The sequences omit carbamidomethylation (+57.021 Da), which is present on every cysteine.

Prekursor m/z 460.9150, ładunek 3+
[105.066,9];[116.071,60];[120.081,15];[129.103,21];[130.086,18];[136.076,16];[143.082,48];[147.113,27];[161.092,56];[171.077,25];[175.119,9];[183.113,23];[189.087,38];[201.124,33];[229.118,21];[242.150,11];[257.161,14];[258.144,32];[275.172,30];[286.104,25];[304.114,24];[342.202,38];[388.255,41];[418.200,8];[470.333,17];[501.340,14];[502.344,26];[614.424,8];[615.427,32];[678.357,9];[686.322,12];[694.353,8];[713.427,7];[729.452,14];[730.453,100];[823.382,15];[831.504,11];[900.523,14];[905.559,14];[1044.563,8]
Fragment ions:
| m/z | ion |
|---|---|
| 129.103 | y1-H2O |
| 130.086 | y1-NH3 |
| 147.113 | y1 |
| 201.124 | a2 |
| 229.118 | b2 |
| 470.333 | y4 |
| 831.504 | y7-NH3 |
| 905.559 | y8 |
Interpretation: EVSCGQLHPLLK
ID confidence: good, 90%
Calculated monoisotopic mass: 1379.7231 Da | Mass error: +0.0 ppm | Share of listed intensity explained: 17% | Backbone bonds with an ion: 4 of 11 | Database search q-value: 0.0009 | Organism: Trypanosoma brucei | Order not shown by the fragments: E1-V2, S3-C4, G5-H8, P9-L11

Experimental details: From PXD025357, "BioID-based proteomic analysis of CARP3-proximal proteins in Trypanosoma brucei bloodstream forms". Sample organism: Trypanosoma brucei. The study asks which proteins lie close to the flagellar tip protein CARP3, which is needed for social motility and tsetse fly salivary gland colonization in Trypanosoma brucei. The sample: material: cells; time: bloodstream form. The protease used was trypsin. MS/MS acquired on Q Exactive. Processing: isotope clusters collapsed and converted to charge 1; other peaks left as measured.